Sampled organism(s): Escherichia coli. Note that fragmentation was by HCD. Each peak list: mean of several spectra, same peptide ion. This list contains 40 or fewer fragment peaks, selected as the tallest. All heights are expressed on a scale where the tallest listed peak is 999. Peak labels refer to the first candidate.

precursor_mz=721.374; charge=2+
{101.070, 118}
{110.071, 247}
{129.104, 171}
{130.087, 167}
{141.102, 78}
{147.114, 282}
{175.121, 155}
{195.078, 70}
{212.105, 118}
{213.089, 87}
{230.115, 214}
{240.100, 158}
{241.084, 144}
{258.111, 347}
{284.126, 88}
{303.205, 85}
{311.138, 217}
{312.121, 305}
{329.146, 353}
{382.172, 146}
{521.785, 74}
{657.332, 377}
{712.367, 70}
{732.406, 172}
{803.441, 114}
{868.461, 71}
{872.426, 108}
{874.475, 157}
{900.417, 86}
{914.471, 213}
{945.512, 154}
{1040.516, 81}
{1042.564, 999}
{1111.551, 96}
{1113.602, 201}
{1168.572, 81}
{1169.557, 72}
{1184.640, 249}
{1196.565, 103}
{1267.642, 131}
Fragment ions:
  732.406 y8+
  803.441 y9+
  874.475 y10+
  945.512 y11+
  1042.564 y12+
  521.785 y12++
  1113.602 y13+
  1184.640 y14+
  258.111 b2+
  329.146 b3+
  240.100 b2-H2O+
  241.084 b2-NH3+
  311.138 b3-H2O+
  312.121 b3-NH3+
  382.172 b4-H2O+
  101.070 a1+
  230.115 a2+
  712.367 p-H2O++
Top candidate: QEAAPAAAPAPAAGVK, carrying a sodium ion in place of a proton (+21.982 Da) at an undetermined site
ID confidence: 99%
Could also be: none